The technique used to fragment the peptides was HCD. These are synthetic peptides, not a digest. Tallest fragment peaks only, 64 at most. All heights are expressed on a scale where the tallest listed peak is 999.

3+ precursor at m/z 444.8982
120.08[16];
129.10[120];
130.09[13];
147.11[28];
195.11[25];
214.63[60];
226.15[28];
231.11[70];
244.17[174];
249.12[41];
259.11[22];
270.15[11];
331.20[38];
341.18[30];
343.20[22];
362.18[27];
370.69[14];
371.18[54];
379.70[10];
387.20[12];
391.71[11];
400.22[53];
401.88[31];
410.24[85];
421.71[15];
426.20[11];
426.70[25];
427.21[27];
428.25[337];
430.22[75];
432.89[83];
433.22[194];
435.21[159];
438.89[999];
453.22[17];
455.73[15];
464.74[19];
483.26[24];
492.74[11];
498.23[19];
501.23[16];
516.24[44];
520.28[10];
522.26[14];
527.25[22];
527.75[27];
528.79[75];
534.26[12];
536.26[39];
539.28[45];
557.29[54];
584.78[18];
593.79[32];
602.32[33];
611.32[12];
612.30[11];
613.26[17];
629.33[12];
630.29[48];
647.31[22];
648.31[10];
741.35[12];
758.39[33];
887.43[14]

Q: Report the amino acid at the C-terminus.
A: That is lysine (K).

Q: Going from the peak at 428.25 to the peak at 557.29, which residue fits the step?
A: The separation is 129.04, consistent with glutamate (E) at residue mass 129.04.

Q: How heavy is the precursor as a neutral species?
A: 1331.673 Da, i.e. (m/z − 1.00728) × 3.

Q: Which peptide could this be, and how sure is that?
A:
  EFKENKEPSPK - 99%

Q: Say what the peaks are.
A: 120.08 is imm. F, 129.10 is y1-H2O, 130.09 is y1-NH3, 147.11 is y1, 214.63 is y4++, 226.15 is y2-H2O, 244.17 is y2, 249.12 is a2, 259.11 is b2-H2O, 270.15 is y5-H2O++, 331.20 is y3, 343.20 is y6++, 379.70 is b6-H2O++, 387.20 is b3-H2O, 391.71 is y7-NH3++, 400.22 is y7++, 401.88 is y10+++, 410.24 is y4-H2O, 428.25 is y4, 438.89 is prec-H2O+++, 453.22 is b7++, 455.73 is y8-H2O++, 464.74 is y8++, 492.74 is b8-H2O++, 501.23 is internal ENKE, 516.24 is b4-H2O, 520.28 is y9-NH3++, 528.79 is y9++, 534.26 is b4, 536.26 is b9-H2O++, 539.28 is y5-H2O, 557.29 is y5, 584.78 is b10-H2O++, 593.79 is b10++, 602.32 is y10++, 630.29 is b5-H2O, 758.39 is b6-H2O, 887.43 is b7-H2O